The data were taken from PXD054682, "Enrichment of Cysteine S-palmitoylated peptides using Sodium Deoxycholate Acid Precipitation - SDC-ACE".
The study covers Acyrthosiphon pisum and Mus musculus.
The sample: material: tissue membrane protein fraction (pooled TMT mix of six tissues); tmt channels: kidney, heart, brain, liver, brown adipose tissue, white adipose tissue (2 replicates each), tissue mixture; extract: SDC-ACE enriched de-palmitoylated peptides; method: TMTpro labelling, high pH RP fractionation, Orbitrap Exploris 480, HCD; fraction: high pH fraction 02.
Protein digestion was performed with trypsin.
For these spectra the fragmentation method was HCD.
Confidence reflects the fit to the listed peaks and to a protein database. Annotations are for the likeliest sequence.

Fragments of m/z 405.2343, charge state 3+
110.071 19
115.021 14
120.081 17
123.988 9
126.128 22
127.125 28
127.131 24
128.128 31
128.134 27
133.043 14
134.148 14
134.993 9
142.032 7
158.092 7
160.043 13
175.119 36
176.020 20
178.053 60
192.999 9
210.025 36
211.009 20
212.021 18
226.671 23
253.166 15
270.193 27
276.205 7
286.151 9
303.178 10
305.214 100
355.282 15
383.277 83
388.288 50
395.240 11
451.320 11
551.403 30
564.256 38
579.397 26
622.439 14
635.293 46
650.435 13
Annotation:
- 383.277: b3
- 635.293: y5
- 564.256: y4
- 175.119: y1
- 551.403: a5
- 270.193: b2
- 579.397: b5
- 253.166: b2-NH3
- 355.282: a3
- 133.043: Imm-C(cam)
- 622.439: a6
- 650.435: b6
- 303.178: y2
- 286.151: y2-NH3
- 158.092: y1-NH3
Assignment: LRLPVAC(cam)TQR
Confidence: 99%
PTMs: carbamidomethylation on C7 | Monoisotopic mass: 1212.6761 Da | Mass error: +4.1 ppm | Share of listed intensity explained: 39% | Bond coverage: 6 of 9 | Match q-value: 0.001 | Protein's organism: Mus musculus | Neutral mass: 1212.681 Da | Order not fixed by the main ion series: L1-R2, P4-V5, C7-T8